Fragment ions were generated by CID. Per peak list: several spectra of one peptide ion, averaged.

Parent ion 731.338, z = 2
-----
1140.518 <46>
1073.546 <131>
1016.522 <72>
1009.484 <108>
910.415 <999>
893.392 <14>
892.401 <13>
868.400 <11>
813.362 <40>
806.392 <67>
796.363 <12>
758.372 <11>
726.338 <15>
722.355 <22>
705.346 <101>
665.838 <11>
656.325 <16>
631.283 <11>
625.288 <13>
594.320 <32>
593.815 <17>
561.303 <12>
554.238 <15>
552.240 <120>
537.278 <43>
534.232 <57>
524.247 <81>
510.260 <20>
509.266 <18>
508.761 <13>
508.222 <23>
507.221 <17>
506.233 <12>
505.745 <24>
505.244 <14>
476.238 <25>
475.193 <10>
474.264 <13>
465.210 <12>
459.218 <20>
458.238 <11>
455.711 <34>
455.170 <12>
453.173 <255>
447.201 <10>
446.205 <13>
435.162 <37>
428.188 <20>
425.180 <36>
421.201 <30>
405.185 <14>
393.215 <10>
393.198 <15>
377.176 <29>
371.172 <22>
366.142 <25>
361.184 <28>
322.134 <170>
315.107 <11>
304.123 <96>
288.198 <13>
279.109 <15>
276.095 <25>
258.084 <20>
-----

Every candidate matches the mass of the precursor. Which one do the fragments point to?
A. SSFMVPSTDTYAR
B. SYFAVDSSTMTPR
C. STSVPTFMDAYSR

Answer: A
Matched b and y ions by option: 12 for A, 0 for B and 0 for C.

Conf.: 99%
Fragment matches: y8 = 910.415, b4 = 453.173, b3 = 322.134, b5 = 552.240, y9 = 1009.484, b3-H2O = 304.123, a5 = 524.247, b5-H2O = 534.232, y10 = 1140.518, y7 = 813.362, b4-H2O = 435.162, a4 = 425.180, y8(2+) = 455.711, internal SFM = 366.142, y4 = 510.260, y6 = 726.338, internal FM = 279.109, y9(2+) = 505.244, y8-NH3 = 893.392, y8-H2O = 892.401, y5 = 625.288, internal SFMV = 465.210, b6-H2O = 631.283, y8-NH3(2+) = 447.201